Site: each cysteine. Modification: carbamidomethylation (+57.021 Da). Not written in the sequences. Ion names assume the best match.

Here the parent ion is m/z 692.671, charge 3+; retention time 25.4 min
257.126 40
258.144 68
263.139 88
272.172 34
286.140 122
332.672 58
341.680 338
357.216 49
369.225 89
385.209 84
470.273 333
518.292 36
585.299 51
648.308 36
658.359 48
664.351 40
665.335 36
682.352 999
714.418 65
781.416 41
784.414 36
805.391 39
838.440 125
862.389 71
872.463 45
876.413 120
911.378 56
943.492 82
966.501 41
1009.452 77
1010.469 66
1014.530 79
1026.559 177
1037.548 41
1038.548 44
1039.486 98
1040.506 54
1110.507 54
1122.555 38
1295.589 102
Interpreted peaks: [(272.172, "y2 +PR"), (369.225, "y3 +P"), (470.273, "y4 +T"), (585.299, "y5 +D"), (682.352, "y6 +P"), (341.680, "y6++"), (781.416, "y7 +V"), (838.440, "y8 +G"), (966.501, "y9 +Q"), (286.140, "b3 +N[+0.9840]GI"), (385.209, "b4 +V"), (876.413, "b8"), (1110.507, "b10 +YA"), (1295.589, "b12 +QG"), (332.672, "y6-H2O++"), (258.144, "a3"), (357.216, "a4"), (257.126, "internal-AQG"), (263.139, "internal-VY")]
Best match: N[+0.9840]GIVYEQAYAQGVPDTPPR
Match confidence: 0.95
Molecular formula: C92H138N24O31
Calculated mass: 2074.9960 Da
Intensity explained: 69%
Backbone bonds with an ion: 11 of 18
Precursor neutral mass: 2074.991 Da
Order taken from the database: N1-I3, Y5-A8, Y9-A10, P18-R19

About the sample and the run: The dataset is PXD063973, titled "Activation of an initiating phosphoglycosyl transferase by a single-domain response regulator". The sample is from Myxococcus xanthus DK 1622. The sample: strain: DK1622 background; material: cells. enzyme=trypsin. Spectra from Orbitrap Exploris 480, fragmentation method HCD.